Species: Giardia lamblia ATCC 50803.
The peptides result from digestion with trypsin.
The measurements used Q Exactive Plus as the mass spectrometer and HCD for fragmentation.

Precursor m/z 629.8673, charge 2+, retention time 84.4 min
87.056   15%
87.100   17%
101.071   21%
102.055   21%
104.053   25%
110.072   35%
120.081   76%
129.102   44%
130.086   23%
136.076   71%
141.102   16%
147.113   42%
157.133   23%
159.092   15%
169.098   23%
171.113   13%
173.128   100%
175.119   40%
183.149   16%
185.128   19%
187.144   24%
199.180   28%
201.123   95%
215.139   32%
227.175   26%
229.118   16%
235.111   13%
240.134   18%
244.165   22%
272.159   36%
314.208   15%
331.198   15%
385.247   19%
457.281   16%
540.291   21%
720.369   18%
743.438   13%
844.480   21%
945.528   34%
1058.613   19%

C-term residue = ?
K (lysine).

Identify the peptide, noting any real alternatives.
SILTTLAEVSPK
Confidence in the match: very strong, 99%

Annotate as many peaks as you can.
[(173.128, "a2"), (201.123, "b2"), (129.102, "y1-H2O"), (147.113, "y1"), (945.528, "y9"), (130.086, "y1-NH3"), (244.165, "y2"), (844.480, "y8"), (102.055, "imm. E"), (1058.613, "y10"), (331.198, "y3"), (314.208, "b3"), (743.438, "y7")]

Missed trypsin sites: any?
Count: 0.